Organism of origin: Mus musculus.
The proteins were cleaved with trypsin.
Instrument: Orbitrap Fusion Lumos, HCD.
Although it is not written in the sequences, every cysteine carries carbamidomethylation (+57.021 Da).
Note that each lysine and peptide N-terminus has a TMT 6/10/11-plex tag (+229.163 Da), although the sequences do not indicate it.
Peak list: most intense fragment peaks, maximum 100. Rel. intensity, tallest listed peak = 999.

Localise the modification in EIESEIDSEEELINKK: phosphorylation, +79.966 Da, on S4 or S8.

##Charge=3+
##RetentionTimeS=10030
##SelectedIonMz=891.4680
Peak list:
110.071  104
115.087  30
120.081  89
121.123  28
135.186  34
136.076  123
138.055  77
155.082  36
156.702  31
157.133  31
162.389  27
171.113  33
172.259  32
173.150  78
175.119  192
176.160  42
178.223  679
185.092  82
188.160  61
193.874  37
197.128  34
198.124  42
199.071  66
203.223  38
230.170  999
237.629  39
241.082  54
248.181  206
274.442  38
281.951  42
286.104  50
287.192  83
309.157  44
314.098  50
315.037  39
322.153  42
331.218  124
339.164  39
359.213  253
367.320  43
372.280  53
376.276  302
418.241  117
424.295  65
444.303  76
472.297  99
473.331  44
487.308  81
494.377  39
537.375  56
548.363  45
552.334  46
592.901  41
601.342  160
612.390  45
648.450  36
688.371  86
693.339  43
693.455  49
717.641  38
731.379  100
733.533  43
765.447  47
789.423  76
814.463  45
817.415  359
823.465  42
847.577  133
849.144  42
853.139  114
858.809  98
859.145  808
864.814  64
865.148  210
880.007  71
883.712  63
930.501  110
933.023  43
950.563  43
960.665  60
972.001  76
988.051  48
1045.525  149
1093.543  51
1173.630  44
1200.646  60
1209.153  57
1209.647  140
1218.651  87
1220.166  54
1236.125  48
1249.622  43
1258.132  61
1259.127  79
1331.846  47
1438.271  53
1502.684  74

The site that agrees with b5+ at 817.415, b6+ at 930.501 and b7+ at 1045.525 is S8 and not S4. Result: site S8, EIESEIDS[Phospho]EEELINKK.

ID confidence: 99%
Assignments: {"230.170": "tag ion", "331.218": "a1+", "359.213": "b1+", "376.276": "y1+", "424.295": "y3++", "444.303": "a2+", "472.297": "b2+", "537.375": "y5++", "601.342": "b3+", "688.371": "b4+", "733.533": "y2+", "765.447": "y9-H3PO4++", "789.423": "a5+", "817.415": "b5+", "847.577": "y3+", "858.809": "precursor-H3PO4+++", "930.501": "b6+", "960.665": "y4+", "1045.525": "b7+", "1331.846": "y7+"}